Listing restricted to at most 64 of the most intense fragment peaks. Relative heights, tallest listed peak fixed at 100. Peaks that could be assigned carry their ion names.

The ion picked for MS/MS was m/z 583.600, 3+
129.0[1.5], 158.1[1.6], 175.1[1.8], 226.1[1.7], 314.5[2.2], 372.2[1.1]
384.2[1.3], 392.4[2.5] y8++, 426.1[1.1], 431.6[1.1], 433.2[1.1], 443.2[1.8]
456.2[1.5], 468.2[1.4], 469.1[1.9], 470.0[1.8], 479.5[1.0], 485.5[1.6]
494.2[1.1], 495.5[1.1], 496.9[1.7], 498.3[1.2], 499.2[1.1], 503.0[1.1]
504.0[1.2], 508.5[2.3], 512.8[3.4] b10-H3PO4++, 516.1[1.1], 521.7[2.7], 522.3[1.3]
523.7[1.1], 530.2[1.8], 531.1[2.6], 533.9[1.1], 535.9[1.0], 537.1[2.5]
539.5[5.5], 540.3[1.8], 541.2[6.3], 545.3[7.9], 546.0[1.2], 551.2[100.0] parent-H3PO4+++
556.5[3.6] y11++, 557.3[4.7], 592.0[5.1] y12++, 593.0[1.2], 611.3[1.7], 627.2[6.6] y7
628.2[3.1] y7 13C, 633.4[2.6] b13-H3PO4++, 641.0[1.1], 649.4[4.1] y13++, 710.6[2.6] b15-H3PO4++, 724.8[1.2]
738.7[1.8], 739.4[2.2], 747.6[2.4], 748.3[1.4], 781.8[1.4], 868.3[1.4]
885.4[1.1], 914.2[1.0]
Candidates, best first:
* AGS(ph)RDAAQERPSGPGGR (confident)
PTMs: phosphorylation on S3 | Calculated monoisotopic mass: 1747.7751 Da | Share of listed intensity explained: 58% | Cleavages seen: 5 of 16 | From protein: MAP6 domain-containing protein 1 (Map6d1, Q14BB9) | Taxon: Mus musculus | Order not fixed by the main ion series: A1-R4, A7-E9, P11-R17

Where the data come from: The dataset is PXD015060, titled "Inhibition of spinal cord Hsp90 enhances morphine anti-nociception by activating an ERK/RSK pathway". The specimen is from Mus musculus. The sample: material: spinal cord lysate; extract: SDS-PAGE gel slice, in-gel trypsin digest. Instrument of acquisition: Orbitrap Fusion Lumos. Fragments were measured at unit resolution, so match them within 0.5 m/z.